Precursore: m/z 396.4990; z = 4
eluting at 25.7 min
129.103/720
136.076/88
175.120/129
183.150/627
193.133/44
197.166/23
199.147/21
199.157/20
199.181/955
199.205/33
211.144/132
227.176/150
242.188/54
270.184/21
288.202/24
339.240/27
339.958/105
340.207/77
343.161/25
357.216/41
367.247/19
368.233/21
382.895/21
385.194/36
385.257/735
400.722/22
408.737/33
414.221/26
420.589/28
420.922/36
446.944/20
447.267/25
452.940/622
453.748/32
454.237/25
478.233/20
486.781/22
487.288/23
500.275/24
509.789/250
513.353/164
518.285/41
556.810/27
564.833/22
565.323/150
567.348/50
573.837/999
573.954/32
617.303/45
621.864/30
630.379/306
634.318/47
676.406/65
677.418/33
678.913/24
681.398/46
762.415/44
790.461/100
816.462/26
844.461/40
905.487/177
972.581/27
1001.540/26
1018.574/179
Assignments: 175.120 y1 +R; 288.202 y2 +L; 385.257 y3 +P; 193.133 y3²⁺; 513.353 y4 +K; 790.461 y6 +NY; 905.487 y7 +D; 1018.574 y8 +L; 509.789 y8²⁺; 573.837 y9²⁺ +K; 382.895 y9³⁺; 630.379 y10²⁺ +I; 420.589 y10³⁺; 452.940 y11³⁺ +P; 339.958 y11⁴⁺; 227.176 b2 +LI; 367.247 y3-H2O; 368.233 y3-NH3; 1001.540 y8-NH3; 564.833 y9-H2O²⁺; 565.323 y9-NH3²⁺; 621.864 y10-NH3²⁺; 199.181 a2; 183.150 int(IP-CO); 211.144 int(IP); 242.188 int(IK); 339.240 int(PIK); 343.161 int(LDN); 357.216 int(KLD); 567.348 int(PIKLD); 681.398 int(PIKLDN); 136.076 imm. Y; 340.207 y11⁴⁺ 13C; 420.922 y10³⁺ 13C
Interpretation: LIPIKLDNYKPLR (confidence 99%)
PTMs: none
Formula: C75H127N19O18
Theoretical neutral mass: 1581.9606 Da
Precursor mass error: +3.9 ppm
Bond coverage: 10 of 12
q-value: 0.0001
Neutral mass: 1581.967 Da
Stretches of unproven order: N8-Y9

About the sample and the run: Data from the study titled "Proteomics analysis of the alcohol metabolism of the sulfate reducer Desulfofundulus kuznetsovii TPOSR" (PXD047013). The sample under study is from Desulfofundulus sp. TPOSR. The sample: strain: TPOSR (DSM 110707); genome: GCF_011393055.1; material: cells; treatment: lactate (20 mM) as electron donor; time: mid-exponential phase. Digestion enzyme: trypsin. The peptide ions were fragmented by HCD; the mass spectrometer was Orbitrap Exploris 480.